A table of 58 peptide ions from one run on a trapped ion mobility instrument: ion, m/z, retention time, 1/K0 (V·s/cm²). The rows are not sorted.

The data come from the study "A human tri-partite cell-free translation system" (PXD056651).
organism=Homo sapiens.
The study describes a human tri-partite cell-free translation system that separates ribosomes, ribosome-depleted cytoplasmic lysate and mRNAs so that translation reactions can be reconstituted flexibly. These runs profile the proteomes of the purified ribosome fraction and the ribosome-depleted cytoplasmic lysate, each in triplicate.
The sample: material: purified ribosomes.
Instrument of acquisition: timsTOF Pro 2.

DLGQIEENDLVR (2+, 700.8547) RT 66.0 min; 1/K0 = 1.014
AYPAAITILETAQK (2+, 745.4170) RT 83.1 min; 1/K0 = 1.070
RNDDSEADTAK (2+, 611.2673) RT 6.3 min; 1/K0 = 0.889
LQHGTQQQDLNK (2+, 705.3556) RT 9.7 min; 1/K0 = 0.976
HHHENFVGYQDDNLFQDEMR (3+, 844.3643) RT 58.7 min; 1/K0 = 0.934
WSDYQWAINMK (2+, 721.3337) RT 77.2 min; 1/K0 = 0.995
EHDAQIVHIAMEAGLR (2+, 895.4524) RT 65.8 min; 1/K0 = 1.184
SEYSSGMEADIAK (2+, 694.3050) RT 39.2 min; 1/K0 = 0.950
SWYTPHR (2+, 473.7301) RT 24.9 min; 1/K0 = 0.793
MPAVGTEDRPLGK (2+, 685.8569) RT 35.7 min; 1/K0 = 0.983
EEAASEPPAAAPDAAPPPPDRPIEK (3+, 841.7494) RT 45.9 min; 1/K0 = 0.959
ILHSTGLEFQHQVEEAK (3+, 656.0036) RT 43.8 min; 1/K0 = 0.929
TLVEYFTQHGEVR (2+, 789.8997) RT 62.9 min; 1/K0 = 1.061
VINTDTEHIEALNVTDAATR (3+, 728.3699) RT 62.0 min; 1/K0 = 0.888
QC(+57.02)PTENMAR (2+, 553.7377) RT 14.9 min; 1/K0 = 0.869
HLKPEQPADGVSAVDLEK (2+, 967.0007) RT 42.0 min; 1/K0 = 1.148
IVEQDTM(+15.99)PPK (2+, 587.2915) RT 19.5 min; 1/K0 = 0.886
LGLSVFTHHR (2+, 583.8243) RT 44.2 min; 1/K0 = 0.921
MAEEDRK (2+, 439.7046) RT 4.7 min; 1/K0 = 0.764
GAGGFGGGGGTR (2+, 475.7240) RT 12.7 min; 1/K0 = 0.772
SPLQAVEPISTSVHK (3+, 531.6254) RT 53.9 min; 1/K0 = 0.814
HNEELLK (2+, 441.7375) RT 14.9 min; 1/K0 = 0.823
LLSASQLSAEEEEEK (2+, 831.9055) RT 50.2 min; 1/K0 = 1.065
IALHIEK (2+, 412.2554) RT 31.0 min; 1/K0 = 0.781
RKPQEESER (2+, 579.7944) RT 2.0 min; 1/K0 = 0.850
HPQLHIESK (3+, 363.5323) RT 14.5 min; 1/K0 = 0.705
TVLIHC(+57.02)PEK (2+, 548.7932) RT 25.2 min; 1/K0 = 0.877
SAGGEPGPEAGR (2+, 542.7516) RT 11.6 min; 1/K0 = 0.803
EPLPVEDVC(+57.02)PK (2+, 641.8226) RT 55.4 min; 1/K0 = 0.937
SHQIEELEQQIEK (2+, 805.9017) RT 50.6 min; 1/K0 = 1.026
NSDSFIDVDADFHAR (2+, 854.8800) RT 66.9 min; 1/K0 = 1.096
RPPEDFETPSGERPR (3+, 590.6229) RT 26.5 min; 1/K0 = 0.843
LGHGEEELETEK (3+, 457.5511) RT 19.2 min; 1/K0 = 0.774
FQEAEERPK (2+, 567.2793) RT 11.7 min; 1/K0 = 0.876
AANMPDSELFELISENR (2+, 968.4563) RT 101.9 min; 1/K0 = 1.097
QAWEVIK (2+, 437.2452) RT 47.7 min; 1/K0 = 0.825
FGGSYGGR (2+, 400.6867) RT 16.4 min; 1/K0 = 0.725
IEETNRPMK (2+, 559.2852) RT 10.8 min; 1/K0 = 0.856
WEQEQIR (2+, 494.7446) RT 26.2 min; 1/K0 = 0.834
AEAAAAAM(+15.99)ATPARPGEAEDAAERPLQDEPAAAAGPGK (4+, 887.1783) RT 47.9 min; 1/K0 = 1.085
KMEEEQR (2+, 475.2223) RT 6.3 min; 1/K0 = 0.777
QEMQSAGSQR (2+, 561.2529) RT 9.1 min; 1/K0 = 0.852
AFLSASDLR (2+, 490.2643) RT 56.1 min; 1/K0 = 0.832
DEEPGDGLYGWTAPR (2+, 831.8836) RT 73.1 min; 1/K0 = 1.050
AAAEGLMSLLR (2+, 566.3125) RT 86.1 min; 1/K0 = 0.872
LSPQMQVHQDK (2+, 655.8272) RT 20.7 min; 1/K0 = 0.947
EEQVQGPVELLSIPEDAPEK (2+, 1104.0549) RT 90.5 min; 1/K0 = 1.189
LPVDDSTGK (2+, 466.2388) RT 19.9 min; 1/K0 = 0.784
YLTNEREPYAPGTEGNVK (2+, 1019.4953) RT 37.7 min; 1/K0 = 1.160
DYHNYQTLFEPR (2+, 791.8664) RT 63.2 min; 1/K0 = 1.033
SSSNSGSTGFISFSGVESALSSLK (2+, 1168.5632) RT 104.3 min; 1/K0 = 1.253
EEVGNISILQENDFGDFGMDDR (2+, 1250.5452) RT 99.3 min; 1/K0 = 1.280
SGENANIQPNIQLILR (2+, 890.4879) RT 86.2 min; 1/K0 = 1.081
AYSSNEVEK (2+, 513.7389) RT 11.8 min; 1/K0 = 0.836
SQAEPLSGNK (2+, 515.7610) RT 13.8 min; 1/K0 = 0.803
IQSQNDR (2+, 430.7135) RT 6.0 min; 1/K0 = 0.754
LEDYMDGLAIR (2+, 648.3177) RT 74.1 min; 1/K0 = 0.932
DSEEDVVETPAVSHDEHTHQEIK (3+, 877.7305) RT 34.0 min; 1/K0 = 0.965